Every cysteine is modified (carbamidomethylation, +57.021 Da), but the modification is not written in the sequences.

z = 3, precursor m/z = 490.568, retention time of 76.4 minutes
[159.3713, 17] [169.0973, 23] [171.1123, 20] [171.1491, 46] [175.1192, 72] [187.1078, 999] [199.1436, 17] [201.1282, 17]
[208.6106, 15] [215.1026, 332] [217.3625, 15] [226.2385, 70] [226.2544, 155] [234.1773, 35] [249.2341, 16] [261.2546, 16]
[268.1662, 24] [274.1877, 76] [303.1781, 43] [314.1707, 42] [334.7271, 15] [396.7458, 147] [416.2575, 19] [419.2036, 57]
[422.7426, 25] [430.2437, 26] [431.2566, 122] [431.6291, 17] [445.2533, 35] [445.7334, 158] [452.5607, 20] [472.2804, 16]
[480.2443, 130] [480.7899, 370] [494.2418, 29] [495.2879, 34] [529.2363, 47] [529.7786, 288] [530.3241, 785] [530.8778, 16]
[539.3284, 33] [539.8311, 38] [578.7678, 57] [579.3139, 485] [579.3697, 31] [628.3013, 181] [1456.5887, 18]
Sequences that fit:
#1 DVVVS[Phospho]PPRVS[Phospho]VR | very high
Chemical formula: C57H102N18O23P2
Precursor neutral mass: 1468.682 Da
Stretches of unproven order: D1-V2, P6-S10
Assigned peaks:
- 171.1491: int VV-CO
- 175.1192: y1
- 187.1078: a2
- 199.1436: int VV
- 215.1026: b2
- 274.1877: y2
- 314.1707: b3
- 396.7458: y7-H3PO4++
- 419.2036: y10+++
- 445.7334: y7++
- 480.2443: y8-H3PO4++
- 529.2363: y8++
- 529.7786: y9-H3PO4++
- 578.7678: y9++
- 579.3139: b6-H3PO4
- 628.3013: y10++

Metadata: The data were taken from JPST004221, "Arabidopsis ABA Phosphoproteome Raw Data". The sample is from Arabidopsis thaliana. The peptides result from digestion with trypsin. Fragmentation: HCD; instrument: Q Exactive.